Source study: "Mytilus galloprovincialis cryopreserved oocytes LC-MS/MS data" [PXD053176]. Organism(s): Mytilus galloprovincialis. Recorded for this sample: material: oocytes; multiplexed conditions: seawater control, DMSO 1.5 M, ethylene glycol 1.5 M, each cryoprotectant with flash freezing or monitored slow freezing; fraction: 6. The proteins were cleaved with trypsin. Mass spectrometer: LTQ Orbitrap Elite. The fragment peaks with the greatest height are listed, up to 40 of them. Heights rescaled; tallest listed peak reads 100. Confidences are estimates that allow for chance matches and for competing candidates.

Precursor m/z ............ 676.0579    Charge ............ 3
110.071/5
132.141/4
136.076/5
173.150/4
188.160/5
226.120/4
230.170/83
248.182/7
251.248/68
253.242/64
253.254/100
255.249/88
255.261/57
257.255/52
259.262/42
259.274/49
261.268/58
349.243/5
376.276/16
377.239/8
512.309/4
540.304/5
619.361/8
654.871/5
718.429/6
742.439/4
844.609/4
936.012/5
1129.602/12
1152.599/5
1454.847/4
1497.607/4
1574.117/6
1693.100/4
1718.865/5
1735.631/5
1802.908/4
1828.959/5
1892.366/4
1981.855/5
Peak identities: 376.276 = y1+ +K(tmt), 619.361 = y3+ +NE, 718.429 = y4+ +V, 1129.602 = y8+, 377.239 = b1+ +(tmt)-F, 540.304 = b2+ +Y, 654.871 = b7++, 349.243 = a1+, 512.309 = a2+, 136.076 = imm Y, 230.170 = whole tag
Suggested sequence: (tmt)-FYK(tmt)GPQEVNEK(tmt)
ID confidence: 90%
Other candidates: -
Modified residues: a TMT 6/10/11-plex tag on the N-terminus, a TMT 6/10/11-plex tag on K3 and a TMT 6/10/11-plex tag on K11
Calculated monoisotopic mass: 2025.1504 Da
Protein: long-chain-fatty-acid--CoA ligase (MGAL_10B008817, A0A8B6DD42)
Position in protein: 441-451
Taxon: Mytilus galloprovincialis
Order taken from the database: G4-E7, N9-E10